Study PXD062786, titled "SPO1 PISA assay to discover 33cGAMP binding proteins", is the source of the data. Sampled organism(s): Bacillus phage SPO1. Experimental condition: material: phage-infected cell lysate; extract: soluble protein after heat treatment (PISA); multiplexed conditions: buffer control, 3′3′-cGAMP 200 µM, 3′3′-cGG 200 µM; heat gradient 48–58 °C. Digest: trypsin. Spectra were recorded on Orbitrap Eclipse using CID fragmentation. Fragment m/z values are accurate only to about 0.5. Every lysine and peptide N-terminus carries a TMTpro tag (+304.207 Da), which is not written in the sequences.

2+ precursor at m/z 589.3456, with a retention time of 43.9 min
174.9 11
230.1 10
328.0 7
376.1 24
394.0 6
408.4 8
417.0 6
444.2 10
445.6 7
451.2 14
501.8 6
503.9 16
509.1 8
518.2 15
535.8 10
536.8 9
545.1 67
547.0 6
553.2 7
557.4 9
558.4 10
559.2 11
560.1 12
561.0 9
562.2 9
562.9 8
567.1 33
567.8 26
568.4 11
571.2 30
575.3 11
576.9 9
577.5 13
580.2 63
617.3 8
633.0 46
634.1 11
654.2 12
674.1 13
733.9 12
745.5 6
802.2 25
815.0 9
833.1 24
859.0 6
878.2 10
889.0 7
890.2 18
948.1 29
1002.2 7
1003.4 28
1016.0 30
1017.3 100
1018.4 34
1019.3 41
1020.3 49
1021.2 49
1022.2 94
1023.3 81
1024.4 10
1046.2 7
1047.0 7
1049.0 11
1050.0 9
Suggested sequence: AGAETVGLR [0.99]
Modifications: only the fixed ones
Precursor error: -1.8 ppm
Share of listed intensity explained: 28%
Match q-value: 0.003
Neutral mass: 1176.677 Da
Termini: one end was not made by the enzyme
Annotation: 174.9 [y1], 328.0 [y3-NH3], 376.1 [b1], 444.2 [y4], 503.9 [b3], 545.1 [y5], 580.2 [p-H2O++], 633.0 [b4], 634.1 [b4 13C], 674.1 [y6], 802.2 [y8], 833.1 [b6], 890.2 [b7], 1003.4 [b8]